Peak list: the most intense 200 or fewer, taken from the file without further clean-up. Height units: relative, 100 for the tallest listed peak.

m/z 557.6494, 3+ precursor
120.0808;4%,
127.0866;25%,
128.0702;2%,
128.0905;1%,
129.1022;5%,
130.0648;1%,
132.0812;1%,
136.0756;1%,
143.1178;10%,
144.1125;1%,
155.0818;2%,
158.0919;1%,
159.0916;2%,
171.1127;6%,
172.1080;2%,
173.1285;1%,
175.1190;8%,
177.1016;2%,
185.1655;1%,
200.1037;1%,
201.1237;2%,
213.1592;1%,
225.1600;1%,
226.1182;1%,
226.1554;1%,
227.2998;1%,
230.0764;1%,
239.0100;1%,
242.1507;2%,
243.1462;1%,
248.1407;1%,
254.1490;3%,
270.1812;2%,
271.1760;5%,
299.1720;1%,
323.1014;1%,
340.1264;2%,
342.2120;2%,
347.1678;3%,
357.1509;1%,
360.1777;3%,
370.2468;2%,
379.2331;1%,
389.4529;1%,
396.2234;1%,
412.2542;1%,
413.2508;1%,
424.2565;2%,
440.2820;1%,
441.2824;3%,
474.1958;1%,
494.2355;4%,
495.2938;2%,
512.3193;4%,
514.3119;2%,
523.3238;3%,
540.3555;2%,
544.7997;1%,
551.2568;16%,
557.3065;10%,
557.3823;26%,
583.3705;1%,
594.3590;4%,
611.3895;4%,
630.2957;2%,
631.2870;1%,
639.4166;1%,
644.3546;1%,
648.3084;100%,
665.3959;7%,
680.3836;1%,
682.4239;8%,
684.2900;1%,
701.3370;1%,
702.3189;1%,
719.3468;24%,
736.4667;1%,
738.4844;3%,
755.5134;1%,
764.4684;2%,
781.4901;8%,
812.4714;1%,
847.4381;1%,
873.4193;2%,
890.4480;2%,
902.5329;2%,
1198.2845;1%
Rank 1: AVAKALGLKC[Carbamidomethyl]VEQQR
Probability: 0.90
Also possible: none
Chemical formula: C71H127N23O21S; Explained intensity: 11%; Cleavages seen: 6 of 14; Observed mass: 1669.926 Da
Assigned peaks: 143.12 a2, 175.12 y1, 171.11 b2, 594.36 b7-NH3, 611.39 b7, 441.28 b5, 370.25 b4, 242.15 b3, 424.26 b5-NH3, 158.09 y1-NH3

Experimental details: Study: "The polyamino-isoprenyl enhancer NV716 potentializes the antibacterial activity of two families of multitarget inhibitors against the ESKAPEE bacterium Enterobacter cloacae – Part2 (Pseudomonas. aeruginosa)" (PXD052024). The sample was obtained from Pseudomonas aeruginosa BWHPSA046. Experimental condition: strain: PAO1; material: total cell lysate; extract: streptavidin enrichment of desthiobiotin-clicked proteins. The peptides result from digestion with trypsin. MS used: Q Exactive Plus. Charge deconvolution was applied to those fragments whose charge was readable.